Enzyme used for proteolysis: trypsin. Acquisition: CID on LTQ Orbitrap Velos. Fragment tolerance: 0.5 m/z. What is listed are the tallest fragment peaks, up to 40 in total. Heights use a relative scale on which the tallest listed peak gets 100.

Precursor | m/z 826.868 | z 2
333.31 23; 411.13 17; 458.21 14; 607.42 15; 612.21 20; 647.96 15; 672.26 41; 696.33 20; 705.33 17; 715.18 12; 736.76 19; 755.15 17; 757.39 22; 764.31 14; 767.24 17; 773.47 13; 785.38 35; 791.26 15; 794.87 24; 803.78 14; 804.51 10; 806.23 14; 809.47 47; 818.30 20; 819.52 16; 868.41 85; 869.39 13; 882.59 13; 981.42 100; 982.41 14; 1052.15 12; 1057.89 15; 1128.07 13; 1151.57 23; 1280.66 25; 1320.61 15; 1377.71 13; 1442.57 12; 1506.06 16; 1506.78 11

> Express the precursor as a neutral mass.
1651.721 Da, where the mass equals 2 times (m/z − 1.00728).

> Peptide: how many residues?
A total of 14 residues.

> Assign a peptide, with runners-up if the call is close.
* GWEEGLLDM[+15.9949]C[+57.0215]IGEK [0.99]

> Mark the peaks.
981.42 y8; 868.41 y7; 672.26 b6; 785.38 b7; 1280.66 y11; 1151.57 y10; 333.31 y3; 757.39 a7; 696.33 y12-18^2; 705.33 y12^2; 1320.61 b11; 982.41 y8 isotope; 869.39 y7 isotope; 1377.71 b12; 1506.78 b13